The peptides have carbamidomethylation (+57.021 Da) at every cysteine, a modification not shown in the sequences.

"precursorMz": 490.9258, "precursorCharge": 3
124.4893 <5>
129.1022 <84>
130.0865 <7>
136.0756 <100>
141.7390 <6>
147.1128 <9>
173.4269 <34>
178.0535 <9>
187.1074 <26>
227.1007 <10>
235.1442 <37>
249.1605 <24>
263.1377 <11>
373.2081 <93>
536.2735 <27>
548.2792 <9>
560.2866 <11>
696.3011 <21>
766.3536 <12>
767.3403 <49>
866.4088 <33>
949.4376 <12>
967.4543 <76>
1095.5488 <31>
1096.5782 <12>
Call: VYIKTVACYPEK 99%
Mods: only the fixed ones | Calculated monoisotopic mass: 1469.7588 Da | Bonds covered: 9 of 11 | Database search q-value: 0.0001 | Protein match: Sestrin-2 (SESN2, P58004)
Interpreted peaks:
147.11 → y1
373.21 → y3
187.11 → y3++
536.27 → y4
696.30 → y5
767.34 → y6
866.41 → y7
967.45 → y8
1095.55 → y9
548.28 → y9++
263.14 → b2
129.10 → y1-H2O
130.09 → y1-NH3
949.44 → y8-H2O
235.14 → a2
227.10 → int PE
136.08 → immonium Y

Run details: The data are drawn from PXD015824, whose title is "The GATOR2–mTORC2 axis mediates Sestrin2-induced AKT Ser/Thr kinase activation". Biological source: Homo sapiens. Sample conditions: strain: HepG2; material: cell lysate; extract: anti-Flag pull-down; time: 24 h after adenovirus. The digestion used trypsin. For these measurements the instrument was Orbitrap Fusion and fragmentation was done by HCD.